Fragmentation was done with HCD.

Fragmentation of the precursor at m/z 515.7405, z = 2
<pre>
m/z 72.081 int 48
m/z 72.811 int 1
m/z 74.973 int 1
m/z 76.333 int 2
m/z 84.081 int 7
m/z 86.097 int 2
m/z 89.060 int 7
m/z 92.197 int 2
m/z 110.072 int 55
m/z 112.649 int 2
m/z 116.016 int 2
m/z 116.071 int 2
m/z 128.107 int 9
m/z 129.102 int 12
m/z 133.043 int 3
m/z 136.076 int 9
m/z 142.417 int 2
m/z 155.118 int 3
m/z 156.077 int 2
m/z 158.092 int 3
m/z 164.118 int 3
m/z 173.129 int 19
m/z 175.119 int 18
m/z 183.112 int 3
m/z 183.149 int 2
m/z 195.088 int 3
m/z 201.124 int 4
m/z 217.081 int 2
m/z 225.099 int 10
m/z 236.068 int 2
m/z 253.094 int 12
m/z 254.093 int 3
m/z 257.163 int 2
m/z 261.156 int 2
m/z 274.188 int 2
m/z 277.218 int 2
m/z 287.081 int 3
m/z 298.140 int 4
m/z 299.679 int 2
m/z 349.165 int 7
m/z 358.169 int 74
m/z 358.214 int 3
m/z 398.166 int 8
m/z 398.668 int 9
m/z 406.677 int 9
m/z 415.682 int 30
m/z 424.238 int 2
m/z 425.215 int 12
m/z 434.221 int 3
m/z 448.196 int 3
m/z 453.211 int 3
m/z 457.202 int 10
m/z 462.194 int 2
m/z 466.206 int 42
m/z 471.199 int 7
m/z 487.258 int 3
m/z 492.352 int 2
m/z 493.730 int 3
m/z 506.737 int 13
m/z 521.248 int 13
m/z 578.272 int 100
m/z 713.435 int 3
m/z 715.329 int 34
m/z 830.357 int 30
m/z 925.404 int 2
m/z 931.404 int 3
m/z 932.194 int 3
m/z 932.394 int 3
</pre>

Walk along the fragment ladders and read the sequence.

Precursor (2+) at m/z 515.7405: neutral mass 1029.466 Da.

With water plus a proton (19.018) as the starting point, the y ladder from the C-terminus reads:
y1 175.119: +156.101 = R
y2 274.188: +99.069 = V
y3 434.221: +160.033 = C(+57.02)
y4 521.248: +87.027 = S
y5 578.272: +57.024 = G
y6 715.329: +137.057 = H
y7 830.357: +115.028 = D
y8 931.404: +101.047 = T
Gap from the last y ion to MH+: 99.07 = V

Reading the b ions from the N-terminus, with a proton (1.007) as the start:
b2 201.124: +200.117 = a gap that could be L/I + S, or T + V
b4 453.211: +252.087 = a gap that could be D + H

Matched to VTDHGSC[Carbamidomethyl]VR, 1029.466 Da calc.

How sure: 99%
Marked peaks: 72.081 = Imm-V, 110.072 = Imm-H, 133.043 = Imm-C(cam), 158.092 = y1-NH3, 173.129 = a2, 175.119 = y1, 183.112 = b2-H2O, 195.088 = internal HG, 201.124 = b2, 217.081 = internal TD, 225.099 = internal DH-CO, 253.094 = internal DH, 257.163 = y2-NH3, 274.188 = y2, 298.140 = b3-H2O, 349.165 = y6-H2O(2+), 358.169 = y6(2+), 406.677 = y7-H2O(2+), 415.682 = y7(2+), 425.215 = a4, 434.221 = y3, 453.211 = b4, 457.202 = y8-H2O(2+), 466.206 = y8(2+), 506.737 = parent-H2O(2+), 521.248 = y4, 578.272 = y5, 715.329 = y6, 830.357 = y7, 931.404 = y8